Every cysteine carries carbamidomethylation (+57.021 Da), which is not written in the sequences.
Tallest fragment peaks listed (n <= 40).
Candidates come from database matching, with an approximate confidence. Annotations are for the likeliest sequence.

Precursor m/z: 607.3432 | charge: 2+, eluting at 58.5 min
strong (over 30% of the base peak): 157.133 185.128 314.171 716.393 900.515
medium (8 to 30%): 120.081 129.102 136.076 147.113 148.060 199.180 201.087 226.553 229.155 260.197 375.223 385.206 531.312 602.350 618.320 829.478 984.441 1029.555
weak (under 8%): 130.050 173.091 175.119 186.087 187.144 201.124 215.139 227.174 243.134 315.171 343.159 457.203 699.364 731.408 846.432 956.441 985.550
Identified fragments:
- 129.102: y1-H2O
- 147.113: y1
- 157.133: a2
- 173.091: EA-CO internal
- 185.128: b2
- 186.087: NA internal
- 201.087: EA internal
- 215.139: LE-CO internal
- 243.134: LE internal
- 260.197: y2
- 314.171: b3
- 343.159: AGVD internal
- 375.223: y3
- 385.206: b4
- 531.312: y5
- 602.350: y6
- 699.364: y7-NH3
- 716.393: y7
- 829.478: y8
- 900.515: y9
- 1029.555: y10
Match: ALEAINAGVDLK
Match confidence: 99%
Alternatives: none
Modifications: none
Chemical formula: C53H92N14O18
Precursor mass error: +0.4 ppm
Bond coverage: 9 of 11
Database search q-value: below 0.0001
Protein: Beta-glucosidase (Ferpe_0040, H9U9K9)
Order not shown by the fragments: A1-L2, G8-V9

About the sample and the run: Taxonomy: Fervidobacterium pennivorans DSM 9078. The sample: strain: DSM 9078; genome: CP003260. Proteins were digested with trypsin. Mass spectrometer: Orbitrap Exploris 480.